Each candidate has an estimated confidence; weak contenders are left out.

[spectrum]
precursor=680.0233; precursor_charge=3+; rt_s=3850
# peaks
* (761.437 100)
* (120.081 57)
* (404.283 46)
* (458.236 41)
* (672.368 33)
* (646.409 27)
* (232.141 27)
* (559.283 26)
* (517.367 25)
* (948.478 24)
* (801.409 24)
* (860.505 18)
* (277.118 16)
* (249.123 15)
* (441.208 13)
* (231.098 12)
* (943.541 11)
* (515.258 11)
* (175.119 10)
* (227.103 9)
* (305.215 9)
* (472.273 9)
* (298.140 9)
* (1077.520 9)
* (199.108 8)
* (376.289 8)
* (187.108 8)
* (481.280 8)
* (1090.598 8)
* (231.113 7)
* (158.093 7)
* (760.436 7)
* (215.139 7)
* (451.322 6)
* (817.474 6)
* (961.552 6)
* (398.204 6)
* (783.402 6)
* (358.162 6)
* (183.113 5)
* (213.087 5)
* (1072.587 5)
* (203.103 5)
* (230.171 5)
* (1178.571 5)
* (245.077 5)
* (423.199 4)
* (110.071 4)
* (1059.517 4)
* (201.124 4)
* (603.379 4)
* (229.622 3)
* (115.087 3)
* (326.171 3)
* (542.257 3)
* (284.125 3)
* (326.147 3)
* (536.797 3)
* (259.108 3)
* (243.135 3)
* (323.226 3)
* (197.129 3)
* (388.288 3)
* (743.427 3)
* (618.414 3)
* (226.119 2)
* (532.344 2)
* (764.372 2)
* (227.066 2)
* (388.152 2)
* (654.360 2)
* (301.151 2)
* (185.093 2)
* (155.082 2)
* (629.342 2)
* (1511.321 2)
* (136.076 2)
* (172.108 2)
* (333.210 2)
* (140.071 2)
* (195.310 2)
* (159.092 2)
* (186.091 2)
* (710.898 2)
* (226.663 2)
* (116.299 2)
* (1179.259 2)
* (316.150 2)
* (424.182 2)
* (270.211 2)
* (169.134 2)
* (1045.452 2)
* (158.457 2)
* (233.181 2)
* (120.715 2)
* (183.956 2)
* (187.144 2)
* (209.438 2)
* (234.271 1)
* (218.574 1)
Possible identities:
1) [TMTpro]-VLEDVTEFEITPEGR, 99%
Chemical formula: C84[13C]7H145N19[15N]2O31 | Monoisotopic mass: 2037.0591 Da | Precursor mass error: -5.4 ppm | Explained intensity: 81% | Cleavages seen: 13 of 14 | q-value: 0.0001 | Observed mass: 2037.048 Da | Termini: one end was not made by the enzyme | Residues whose order the peaks leave open: P12-E13
Annotation: imm. F (120.081), y1-NH3+ (158.093), y1+ (175.119), internal VT-H2O (183.113), internal IT-CO (187.144), internal IT-H2O (197.129), internal TP (199.108), internal VT (201.124), internal TE-CO (203.103), internal TE-H2O (213.087), internal IT (215.139), internal ED-H2O (227.066), internal PE (227.103), y4++ (229.622), internal TE (231.098), y2+ (232.141), internal LE (243.135), internal ED (245.077), internal EF-CO (249.123), internal EF-H2O (259.108), internal EF (277.118), internal PEG (284.125), internal DVT-H2O (298.140), intact tag (305.215), internal DVT (316.150), internal LED (358.162), a1+ (376.289), b1+ (404.283), y4-NH3+ (441.208), y4+ (458.236), b2+ (517.367), y5-NH3+ (542.257), y5+ (559.283), a3+ (618.414), b3+ (646.409), y6-H2O+ (654.360), y6+ (672.368), b4-H2O+ (743.427), b4+ (761.437), y7-H2O+ (783.402), y7+ (801.409), b5+ (860.505), b6-H2O+ (943.541), y8+ (948.478), b6+ (961.552), y9-H2O+ (1059.517), b7-H2O+ (1072.587), y9+ (1077.520), b7+ (1090.598), y10+ (1178.571)

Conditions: The analysed material came from Homo sapiens. Recorded for this sample: strain: LNCaP; material: nuclear lysate. Peptides were produced with trypsin as the protease. Run on Orbitrap Exploris 480, fragmented with HCD.